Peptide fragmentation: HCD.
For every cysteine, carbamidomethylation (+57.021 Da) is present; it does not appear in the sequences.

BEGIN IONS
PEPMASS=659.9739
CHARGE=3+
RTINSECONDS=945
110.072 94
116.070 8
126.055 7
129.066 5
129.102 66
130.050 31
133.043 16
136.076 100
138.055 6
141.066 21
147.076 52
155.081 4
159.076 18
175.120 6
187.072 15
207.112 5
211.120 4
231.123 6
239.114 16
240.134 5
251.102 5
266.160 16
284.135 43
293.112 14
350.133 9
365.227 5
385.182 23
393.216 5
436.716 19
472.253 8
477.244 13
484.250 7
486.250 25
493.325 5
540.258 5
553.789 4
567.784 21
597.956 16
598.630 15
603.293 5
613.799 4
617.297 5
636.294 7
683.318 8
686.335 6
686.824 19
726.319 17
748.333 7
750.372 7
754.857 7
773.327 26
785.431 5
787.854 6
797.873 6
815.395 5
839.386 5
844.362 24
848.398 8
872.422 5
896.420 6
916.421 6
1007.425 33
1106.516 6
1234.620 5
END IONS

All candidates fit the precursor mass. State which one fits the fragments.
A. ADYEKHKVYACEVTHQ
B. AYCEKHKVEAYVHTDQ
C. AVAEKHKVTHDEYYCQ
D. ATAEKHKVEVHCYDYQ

A fits best. Matched b and y fragment ions: 19 for A, 3 for B, 2 for C and 2 for D.

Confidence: confident, 99%
Fragment annotation: 110.072 is Imm-H; 129.066 is y1-H2O; 130.050 is y1-NH3; 133.043 is Imm-C(cam); 136.076 is Imm-Y; 147.076 is y1; 159.076 is a2; 187.072 is b2; 211.120 is internal-TH-CO; 239.114 is internal-TH; 266.160 is internal-KH; 284.135 is y2; 293.112 is internal-YE; 350.133 is b3; 365.227 is internal-HKV; 385.182 is y3; 436.716 is b7++; 477.244 is b8-H2O++; 484.250 is y4; 486.250 is b8++; 493.325 is internal-KHKV; 567.784 is b9++; 597.956 is y14+++; 603.293 is b10++; 636.294 is y15+++; 683.318 is b11++; 686.335 is y11++; 726.319 is b6-H2O; 750.372 is y12++; 773.327 is y6; 839.386 is b14-NH3++; 844.362 is y7; 872.422 is b7; 896.420 is y14++; 916.421 is b15++; 1007.425 is y8